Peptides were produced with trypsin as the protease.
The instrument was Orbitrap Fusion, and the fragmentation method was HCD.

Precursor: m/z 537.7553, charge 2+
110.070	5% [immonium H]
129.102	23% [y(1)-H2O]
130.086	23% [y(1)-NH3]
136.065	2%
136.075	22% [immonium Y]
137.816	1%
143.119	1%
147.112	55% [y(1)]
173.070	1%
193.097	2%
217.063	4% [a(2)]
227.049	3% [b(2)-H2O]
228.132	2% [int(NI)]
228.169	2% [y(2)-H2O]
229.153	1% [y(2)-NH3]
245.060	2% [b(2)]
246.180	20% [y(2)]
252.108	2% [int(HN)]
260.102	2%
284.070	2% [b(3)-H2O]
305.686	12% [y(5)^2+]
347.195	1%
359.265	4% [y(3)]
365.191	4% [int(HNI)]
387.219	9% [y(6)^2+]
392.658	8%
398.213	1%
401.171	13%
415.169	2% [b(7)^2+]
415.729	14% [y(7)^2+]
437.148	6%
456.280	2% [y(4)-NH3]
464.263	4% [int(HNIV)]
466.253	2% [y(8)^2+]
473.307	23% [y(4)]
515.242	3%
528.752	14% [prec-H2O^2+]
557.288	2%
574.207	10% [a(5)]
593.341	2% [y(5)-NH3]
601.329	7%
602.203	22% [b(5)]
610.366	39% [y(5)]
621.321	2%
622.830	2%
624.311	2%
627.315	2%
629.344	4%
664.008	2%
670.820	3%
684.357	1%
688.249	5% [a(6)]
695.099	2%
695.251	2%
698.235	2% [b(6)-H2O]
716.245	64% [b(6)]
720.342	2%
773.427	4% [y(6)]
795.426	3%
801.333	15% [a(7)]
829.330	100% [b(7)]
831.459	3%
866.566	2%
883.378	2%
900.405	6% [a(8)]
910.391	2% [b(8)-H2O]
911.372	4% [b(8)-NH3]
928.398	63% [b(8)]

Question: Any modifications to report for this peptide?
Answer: Yes: cyclised carbamidomethylation on C1.

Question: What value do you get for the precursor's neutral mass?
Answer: M = (m/z − 1.00728) × 2 = 1073.496 Da.

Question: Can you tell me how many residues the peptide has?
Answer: Number of residues: 9.

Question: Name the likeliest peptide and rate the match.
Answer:
* C(+39.99)TGYHNIVK [90%]

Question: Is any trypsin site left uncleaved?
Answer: No site was missed.

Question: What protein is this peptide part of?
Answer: Carbon monoxide dehydrogenase small chain (coxS, A0A0D8FWN7), residues 136 to 144.

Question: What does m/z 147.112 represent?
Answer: What appears at m/z 147.112 is y(1), namely the last residue (K), charge 1+.